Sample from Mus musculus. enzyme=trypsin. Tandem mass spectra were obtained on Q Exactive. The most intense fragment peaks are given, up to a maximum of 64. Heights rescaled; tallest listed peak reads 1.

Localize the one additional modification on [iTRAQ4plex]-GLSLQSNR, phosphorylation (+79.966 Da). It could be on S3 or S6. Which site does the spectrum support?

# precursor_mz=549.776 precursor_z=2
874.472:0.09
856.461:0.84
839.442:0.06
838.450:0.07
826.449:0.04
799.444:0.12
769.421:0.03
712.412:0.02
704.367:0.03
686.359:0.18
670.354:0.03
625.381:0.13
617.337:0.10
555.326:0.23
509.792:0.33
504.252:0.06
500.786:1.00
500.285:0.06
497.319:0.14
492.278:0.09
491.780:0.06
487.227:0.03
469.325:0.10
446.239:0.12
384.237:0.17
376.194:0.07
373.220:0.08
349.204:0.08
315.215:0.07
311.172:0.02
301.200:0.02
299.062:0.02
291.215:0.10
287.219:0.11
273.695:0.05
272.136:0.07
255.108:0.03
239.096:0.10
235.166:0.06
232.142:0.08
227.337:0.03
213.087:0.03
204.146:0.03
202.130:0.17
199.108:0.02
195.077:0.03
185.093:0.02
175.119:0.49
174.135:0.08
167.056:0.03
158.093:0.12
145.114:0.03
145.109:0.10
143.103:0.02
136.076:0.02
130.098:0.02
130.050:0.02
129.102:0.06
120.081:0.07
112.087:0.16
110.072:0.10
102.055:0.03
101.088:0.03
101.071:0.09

The site is S3: [iTRAQ4plex]-GLS[Phospho]LQSNR. The ion evidence from y3 at 376.194, y4 at 504.252 and y5 at 617.337 matches a modified S3 and not a modification on S6.

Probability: 0.99
Matched peaks: p-98(2+) 500.786; y1 175.119; y6-98 686.359; b1 202.130; b3-98 384.237; immonium R-17 112.087; b4-98 497.319; b5-98 625.381; y7-98 799.444; y1-17 158.093; a2 287.219; intact tag 145.109; y5 617.337; immonium Q 101.071; a1 174.135; b2 315.215; y3 376.194; y2-17 272.136; y4 504.252; b7-98 826.449; y4-17 487.227; b6-98 712.412